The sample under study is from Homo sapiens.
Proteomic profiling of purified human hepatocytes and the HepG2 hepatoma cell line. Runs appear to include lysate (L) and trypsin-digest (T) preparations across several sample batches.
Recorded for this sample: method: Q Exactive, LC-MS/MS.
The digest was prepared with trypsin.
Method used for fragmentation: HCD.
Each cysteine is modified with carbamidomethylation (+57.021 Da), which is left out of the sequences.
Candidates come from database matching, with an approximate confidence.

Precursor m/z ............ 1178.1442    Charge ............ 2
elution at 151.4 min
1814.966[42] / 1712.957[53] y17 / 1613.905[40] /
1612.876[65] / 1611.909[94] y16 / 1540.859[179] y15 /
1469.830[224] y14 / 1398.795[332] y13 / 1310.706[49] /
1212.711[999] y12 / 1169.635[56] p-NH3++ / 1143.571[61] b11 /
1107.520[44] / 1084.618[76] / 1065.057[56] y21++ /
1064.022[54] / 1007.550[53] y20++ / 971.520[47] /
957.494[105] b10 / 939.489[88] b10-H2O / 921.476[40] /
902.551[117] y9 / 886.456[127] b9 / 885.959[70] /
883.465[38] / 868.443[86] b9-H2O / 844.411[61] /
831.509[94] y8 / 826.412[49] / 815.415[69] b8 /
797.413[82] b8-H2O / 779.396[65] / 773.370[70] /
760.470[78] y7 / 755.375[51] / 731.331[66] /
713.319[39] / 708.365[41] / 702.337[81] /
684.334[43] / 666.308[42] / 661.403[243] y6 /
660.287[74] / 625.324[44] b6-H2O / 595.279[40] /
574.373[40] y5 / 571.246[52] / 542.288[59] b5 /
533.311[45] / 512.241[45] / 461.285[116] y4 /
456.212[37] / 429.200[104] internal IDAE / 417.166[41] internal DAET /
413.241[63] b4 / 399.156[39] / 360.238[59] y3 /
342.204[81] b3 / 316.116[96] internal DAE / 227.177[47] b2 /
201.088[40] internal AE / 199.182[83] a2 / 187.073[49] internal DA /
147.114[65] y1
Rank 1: LIDAETTAAAWPNVAAVSITGRK - very high
Error: +6.1 ppm
Cleavages seen: 18 of 22
From protein: Triokinase/FMN cyclase (TKFC, Q3LXA3)
Residues: 326-348
Species: Homo sapiens
Residues whose order the peaks leave open: P12-V14, G21-R22